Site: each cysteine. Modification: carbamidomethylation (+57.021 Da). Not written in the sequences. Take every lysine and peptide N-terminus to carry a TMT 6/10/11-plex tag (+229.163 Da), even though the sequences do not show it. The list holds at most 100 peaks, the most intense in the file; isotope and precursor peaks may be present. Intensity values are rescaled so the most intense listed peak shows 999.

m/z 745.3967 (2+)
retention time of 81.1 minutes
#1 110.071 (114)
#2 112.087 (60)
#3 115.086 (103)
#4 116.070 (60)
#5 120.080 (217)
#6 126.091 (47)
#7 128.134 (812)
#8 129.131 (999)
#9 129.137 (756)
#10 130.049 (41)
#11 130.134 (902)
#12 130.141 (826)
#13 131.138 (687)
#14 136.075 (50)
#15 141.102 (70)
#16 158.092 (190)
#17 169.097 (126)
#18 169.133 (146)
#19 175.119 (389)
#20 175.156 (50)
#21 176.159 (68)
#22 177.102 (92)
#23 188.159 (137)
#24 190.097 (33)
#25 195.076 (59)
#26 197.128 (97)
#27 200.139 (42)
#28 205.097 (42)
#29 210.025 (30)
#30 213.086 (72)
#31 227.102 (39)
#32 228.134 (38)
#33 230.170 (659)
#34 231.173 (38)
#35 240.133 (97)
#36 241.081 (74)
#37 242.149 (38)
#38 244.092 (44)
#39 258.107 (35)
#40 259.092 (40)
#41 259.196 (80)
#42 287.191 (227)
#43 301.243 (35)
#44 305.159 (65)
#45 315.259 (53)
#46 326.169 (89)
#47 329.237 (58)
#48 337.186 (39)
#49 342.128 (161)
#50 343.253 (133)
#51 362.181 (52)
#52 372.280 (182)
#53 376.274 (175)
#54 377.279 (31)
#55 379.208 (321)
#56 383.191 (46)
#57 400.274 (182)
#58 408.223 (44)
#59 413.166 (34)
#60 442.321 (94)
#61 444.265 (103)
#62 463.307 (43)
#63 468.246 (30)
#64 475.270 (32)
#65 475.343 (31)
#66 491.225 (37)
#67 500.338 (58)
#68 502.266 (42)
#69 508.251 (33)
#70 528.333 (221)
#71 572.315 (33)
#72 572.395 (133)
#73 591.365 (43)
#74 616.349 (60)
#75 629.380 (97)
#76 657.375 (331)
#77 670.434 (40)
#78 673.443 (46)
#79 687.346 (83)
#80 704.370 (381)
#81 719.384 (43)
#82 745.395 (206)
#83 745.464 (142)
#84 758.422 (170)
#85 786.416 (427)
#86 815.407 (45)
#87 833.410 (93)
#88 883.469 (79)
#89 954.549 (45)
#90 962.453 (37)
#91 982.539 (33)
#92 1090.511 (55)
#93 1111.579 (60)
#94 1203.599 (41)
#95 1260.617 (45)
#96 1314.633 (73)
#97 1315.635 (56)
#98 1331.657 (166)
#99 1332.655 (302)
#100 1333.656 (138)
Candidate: GLQEEPVEGFR (very strong)
PTMs: only the fixed ones | Chemical formula: C63[13C]4H105N16[15N]O21 | Mass error: +0.9 ppm | Intensity explained: 74% | Bond coverage: 9 of 10 | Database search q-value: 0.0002 | Organism: Homo sapiens | Precursor neutral mass: 1488.779 Da | Order not fixed by the main ion series: G9-F10
Labelled peaks: 112.087 imm. R-NH3 | 120.080 imm. F | 128.134 tag reporter | 129.131 tag reporter | 129.137 tag reporter | 130.134 tag reporter | 130.141 tag reporter | 131.138 tag reporter | 158.092 y1-NH3 | 169.133 int. PV-CO | 175.119 y1 | 177.102 int. GF-CO | 197.128 int. PV | 205.097 int. GF | 227.102 int. EP | 230.170 tag ion | 231.173 tag ion M+1 | 241.081 int. EE-H2O | 242.149 int. LQ | 258.107 int. QE | 259.092 int. EE | 259.196 a1 | 287.191 b1 | 305.159 y2-NH3 | 326.169 int. EPV | 362.181 y3-NH3 | 372.280 a2 | 379.208 y3 | 383.191 int. PVEG | 400.274 b2 | 491.225 y4-NH3 | 500.338 a3 | 508.251 y4 | 528.333 b3 | 629.380 a4 | 657.375 b4 | 687.346 y6-NH3 | 704.370 y6 | 745.395 precursor^2+ | 758.422 a5 | 786.416 b5 | 815.407 y7-H2O | 833.410 y7 | 883.469 b6 | 954.549 a7 | 962.453 y8 | 982.539 b7 | 1090.511 y9 | 1111.579 b8 | 1203.599 y10

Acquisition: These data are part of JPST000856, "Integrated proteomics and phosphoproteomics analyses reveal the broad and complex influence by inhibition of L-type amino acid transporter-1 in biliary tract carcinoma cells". Species: Homo sapiens. The sample: strain: KKU-213; material: biliary tract cancer cells; extract: whole proteome. Digestion enzyme: trypsin. Instrument | Q Exactive.